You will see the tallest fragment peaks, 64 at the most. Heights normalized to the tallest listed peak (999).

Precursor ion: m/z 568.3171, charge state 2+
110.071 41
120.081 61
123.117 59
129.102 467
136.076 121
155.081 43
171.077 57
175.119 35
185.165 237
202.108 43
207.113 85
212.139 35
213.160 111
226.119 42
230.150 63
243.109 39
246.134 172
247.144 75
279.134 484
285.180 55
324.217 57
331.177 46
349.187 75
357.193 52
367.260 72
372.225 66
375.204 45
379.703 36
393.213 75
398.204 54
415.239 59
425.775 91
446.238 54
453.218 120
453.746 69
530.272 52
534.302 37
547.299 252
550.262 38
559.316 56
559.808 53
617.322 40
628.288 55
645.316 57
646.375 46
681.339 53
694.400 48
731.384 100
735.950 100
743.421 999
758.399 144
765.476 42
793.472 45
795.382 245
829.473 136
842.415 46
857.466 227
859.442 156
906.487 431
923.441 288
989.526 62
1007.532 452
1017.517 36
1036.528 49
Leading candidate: KTYPVPFQR
P(correct): 99%
Modifications: none | Theoretical neutral mass: 1134.6186 Da | Precursor mass error: +0.9 ppm | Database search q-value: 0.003 | Protein: UDP-glucuronosyltransferase 1A1 (UGT1A1, P22309) | Species: Homo sapiens | Precursor neutral mass: 1134.620 Da | Order not fixed by the main ion series: P4-V5, P6-Q8
Fragment annotation: 120.081 -> F immonium, 136.076 -> Y immonium, 175.119 -> y1, 212.139 -> b2-H2O, 230.150 -> b2, 375.204 -> b3-H2O, 393.213 -> b3, 453.746 -> y7²⁺, 530.272 -> y4-NH3, 547.299 -> y4, 559.316 -> precursor-H2O²⁺, 559.808 -> precursor-NH3²⁺, 743.421 -> y6, 906.487 -> y7, 989.526 -> y8-H2O, 1007.532 -> y8
Likely also present: VLQNM(ox)RVPY [z=2] - 213.160 -> b2, 279.134 -> y2, 534.302 -> y4, 681.339 -> y5, 758.399 -> b6, 795.382 -> y6, 857.466 -> b7, 923.441 -> y7, 1036.528 -> y8

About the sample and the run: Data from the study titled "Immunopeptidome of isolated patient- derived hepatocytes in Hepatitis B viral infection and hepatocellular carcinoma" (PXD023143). Sample from Homo sapiens. Conditions of this sample: extract: HLA-I bound peptides (immunoprecipitation). The workflow contained no protease digestion step. The instrument was Orbitrap Fusion Lumos, and the fragmentation method was HCD.